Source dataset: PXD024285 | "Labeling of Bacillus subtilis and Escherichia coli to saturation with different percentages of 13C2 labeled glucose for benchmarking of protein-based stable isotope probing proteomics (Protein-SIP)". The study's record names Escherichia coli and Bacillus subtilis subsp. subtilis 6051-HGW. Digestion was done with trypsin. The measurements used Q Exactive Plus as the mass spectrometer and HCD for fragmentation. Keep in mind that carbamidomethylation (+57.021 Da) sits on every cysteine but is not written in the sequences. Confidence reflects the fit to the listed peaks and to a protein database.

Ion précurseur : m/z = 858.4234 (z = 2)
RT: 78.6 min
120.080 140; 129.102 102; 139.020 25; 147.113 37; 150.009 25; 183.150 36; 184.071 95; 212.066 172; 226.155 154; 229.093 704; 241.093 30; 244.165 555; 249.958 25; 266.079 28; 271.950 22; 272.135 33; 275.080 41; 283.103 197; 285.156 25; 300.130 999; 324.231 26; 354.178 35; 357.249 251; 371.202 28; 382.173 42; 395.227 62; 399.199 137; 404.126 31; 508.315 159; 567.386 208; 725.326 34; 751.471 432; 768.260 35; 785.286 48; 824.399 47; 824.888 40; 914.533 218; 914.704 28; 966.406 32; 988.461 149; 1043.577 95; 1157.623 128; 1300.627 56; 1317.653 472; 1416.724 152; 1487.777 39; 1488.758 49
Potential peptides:
#1 NNAVCNEYPSPILPK	99%
Calculated monoisotopic mass: 1714.8349 Da; Intensity explained: 85%; Cleavages seen: 11 of 14; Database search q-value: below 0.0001; Protein: Protein TraU (traU, P18471); Precursor neutral mass: 1714.832 Da; Order taken from the database: P9-S10, P11-I12
Ions assigned:
129.102 y1-H2O
147.113 y1
212.066 b2-NH3
226.155 y2-H2O
229.093 b2
244.165 y2
272.135 a3
275.080 internal CN
283.103 b3-NH3
285.156 internal NAV
300.130 b3
357.249 y3
371.202 a4
382.173 b4-NH3
395.227 internal PSPI
399.199 b4
404.126 internal CNE
508.315 internal PSPIL
567.386 y5
751.471 y7
785.286 b7-NH3
914.533 y8
1043.577 y9
1157.623 y10
1300.627 y11-NH3
1317.653 y11
1416.724 y12